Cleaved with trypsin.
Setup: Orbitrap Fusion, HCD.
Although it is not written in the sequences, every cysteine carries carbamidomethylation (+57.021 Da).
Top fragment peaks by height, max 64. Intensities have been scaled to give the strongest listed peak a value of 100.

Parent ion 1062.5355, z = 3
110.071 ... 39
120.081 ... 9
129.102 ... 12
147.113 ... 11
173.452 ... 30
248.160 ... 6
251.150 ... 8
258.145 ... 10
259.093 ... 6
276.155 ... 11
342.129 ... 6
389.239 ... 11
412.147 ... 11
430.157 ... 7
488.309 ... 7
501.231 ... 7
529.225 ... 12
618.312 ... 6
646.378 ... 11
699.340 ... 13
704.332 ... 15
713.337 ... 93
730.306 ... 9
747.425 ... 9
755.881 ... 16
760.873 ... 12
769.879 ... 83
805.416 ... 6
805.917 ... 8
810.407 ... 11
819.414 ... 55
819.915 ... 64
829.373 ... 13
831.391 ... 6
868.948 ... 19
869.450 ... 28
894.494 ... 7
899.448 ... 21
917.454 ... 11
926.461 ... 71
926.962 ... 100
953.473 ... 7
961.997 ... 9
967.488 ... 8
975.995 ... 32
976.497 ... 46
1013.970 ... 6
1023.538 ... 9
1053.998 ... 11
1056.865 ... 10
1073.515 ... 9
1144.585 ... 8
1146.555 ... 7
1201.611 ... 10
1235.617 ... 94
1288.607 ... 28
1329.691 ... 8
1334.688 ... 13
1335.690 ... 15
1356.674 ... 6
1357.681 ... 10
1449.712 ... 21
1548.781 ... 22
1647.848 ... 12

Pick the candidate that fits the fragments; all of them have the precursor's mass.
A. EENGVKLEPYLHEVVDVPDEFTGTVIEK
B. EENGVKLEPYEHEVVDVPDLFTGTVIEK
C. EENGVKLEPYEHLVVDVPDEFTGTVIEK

Answer: C

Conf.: 99%
Identified fragments:
  110.071 Imm-H
  120.081 Imm-F
  129.102 y1-H2O+
  147.113 y1+
  251.150 internal-HL
  258.145 y2-H2O+
  259.093 b2+
  276.155 y2+
  342.129 internal-PDE
  389.239 y3+
  412.147 b4-H2O+
  430.157 b4+
  488.309 y4+
  501.231 a5+
  529.225 b5+
  618.312 y11++
  646.378 y6+
  704.332 b12-H2O++
  713.337 b12++
  747.425 y7+
  760.873 b13-H2O++
  769.879 b13++
  810.407 b14-H2O++
  819.414 b14++
  819.915 b14++ isotope
  868.948 b15++
  869.450 b15++ isotope
  894.494 y8+
  899.448 b8+
  917.454 b16-H2O++
  926.461 b16++
  926.962 b16++ isotope
  967.488 b17-NH3++
  975.995 b17++
  976.497 b17++ isotope
  1023.538 y9+
  1056.865 precursor-NH3+++
  1073.515 b19-NH3++
  1146.555 b20++
  1235.617 y11+
  1288.607 b11+
  1334.688 y12+
  1335.690 y12+ isotope
  1449.712 y13+
  1548.781 y14+
  1647.848 y15+